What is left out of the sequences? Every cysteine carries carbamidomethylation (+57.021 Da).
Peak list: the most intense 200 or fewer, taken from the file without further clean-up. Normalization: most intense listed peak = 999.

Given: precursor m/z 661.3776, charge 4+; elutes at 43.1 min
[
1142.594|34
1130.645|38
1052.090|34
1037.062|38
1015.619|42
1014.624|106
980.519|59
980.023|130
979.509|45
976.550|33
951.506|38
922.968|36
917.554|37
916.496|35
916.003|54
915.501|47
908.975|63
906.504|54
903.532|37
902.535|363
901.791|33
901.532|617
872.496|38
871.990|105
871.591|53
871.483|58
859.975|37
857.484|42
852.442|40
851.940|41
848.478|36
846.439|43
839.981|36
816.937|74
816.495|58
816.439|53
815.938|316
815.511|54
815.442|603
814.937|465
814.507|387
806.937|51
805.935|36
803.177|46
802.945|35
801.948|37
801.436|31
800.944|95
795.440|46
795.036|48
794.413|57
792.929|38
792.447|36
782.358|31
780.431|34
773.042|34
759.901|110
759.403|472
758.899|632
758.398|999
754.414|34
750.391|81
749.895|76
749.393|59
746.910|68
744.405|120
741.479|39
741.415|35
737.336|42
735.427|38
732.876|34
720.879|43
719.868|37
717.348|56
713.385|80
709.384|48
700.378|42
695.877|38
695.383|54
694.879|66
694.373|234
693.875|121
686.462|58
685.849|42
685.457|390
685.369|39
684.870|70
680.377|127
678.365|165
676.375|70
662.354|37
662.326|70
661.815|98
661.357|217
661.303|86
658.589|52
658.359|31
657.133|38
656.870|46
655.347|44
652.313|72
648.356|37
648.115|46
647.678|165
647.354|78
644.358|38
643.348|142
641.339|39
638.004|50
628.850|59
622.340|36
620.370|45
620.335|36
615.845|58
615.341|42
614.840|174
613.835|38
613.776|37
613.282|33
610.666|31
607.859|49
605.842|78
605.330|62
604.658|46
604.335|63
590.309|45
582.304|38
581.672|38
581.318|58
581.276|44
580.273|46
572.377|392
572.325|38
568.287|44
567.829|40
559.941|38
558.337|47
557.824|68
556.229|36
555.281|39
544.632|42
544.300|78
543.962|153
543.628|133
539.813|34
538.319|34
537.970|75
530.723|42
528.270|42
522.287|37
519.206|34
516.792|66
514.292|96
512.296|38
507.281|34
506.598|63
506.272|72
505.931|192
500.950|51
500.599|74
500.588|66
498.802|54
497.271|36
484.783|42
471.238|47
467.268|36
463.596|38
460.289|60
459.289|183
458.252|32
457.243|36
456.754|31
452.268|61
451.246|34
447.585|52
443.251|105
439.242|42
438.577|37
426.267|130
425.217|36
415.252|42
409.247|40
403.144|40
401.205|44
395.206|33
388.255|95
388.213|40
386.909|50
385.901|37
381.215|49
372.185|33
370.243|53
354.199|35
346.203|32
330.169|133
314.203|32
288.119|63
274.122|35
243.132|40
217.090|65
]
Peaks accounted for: y3 388.255; y4 459.289; y5 572.377; y6 685.457; y7 814.507; y8 901.532; y9 1014.624; b6 678.365; b7++ 388.213; b8++ 452.268; b11++ 614.840; b12++ 658.359; b12+++ 439.242; b13++ 693.875; b14++ 758.398; b14+++ 505.931; b15++ 814.937; b15+++ 543.628; b16++ 871.483; b16+++ 581.318; b18++ 979.509; y3-H2O 370.243; y9-H2O++ 498.802; y11-NH3++ 620.370; b8-H2O++ 443.251; b11-H2O++ 605.842; b13-H2O++ 684.870; b14-H2O++ 749.393; b14-NH3++ 749.895; b15-H2O++ 805.935; precursor-H2O++++ 656.870; internal EL 243.132; internal SAE 288.119; internal SAEL 401.205; internal DSAE 403.144; internal IIAQ 426.267; internal PIDSAE 613.282; y4 isotope 460.289; b15+++ isotope 543.962; b15+++ 2nd isotope 544.300; b15+++ 3rd isotope 544.632; b11++ isotope 615.341; b11++ 2nd isotope 615.845; b13-H2O++ isotope 685.369; y6 isotope 686.462; b14-NH3++ isotope 750.391; b14++ isotope 758.899; b14++ 2nd isotope 759.403; b14++ 3rd isotope 759.901; b15++ isotope 815.442; y7 isotope 815.511; b15++ 2nd isotope 815.938; b15++ 3rd isotope 816.439; b16++ isotope 871.990; b16++ 2nd isotope 872.496; y8 isotope 902.535; y8 2nd isotope 903.532; y9 isotope 1015.619
Leading candidate: KNQGLHPKPIDSAELLSEIIAQIK
Probability correct: 99%
Runners-up: nothing close
Modifications: none
Calculated mass: 2641.4803 Da
Precursor error: +0.4 ppm
Backbone bonds with an ion: 14 of 23
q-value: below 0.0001
Observed mass: 2641.481 Da

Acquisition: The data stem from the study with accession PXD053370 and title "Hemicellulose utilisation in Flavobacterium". The biological source of the sample is Flavobacterium sp. F52. Recorded for this sample: strain: DSM2064 (UW101); material: whole cells; medium: minimal A medium with xyloglucan. Peptides were generated by digestion with trypsin. The instrument in this experiment was Orbitrap Fusion.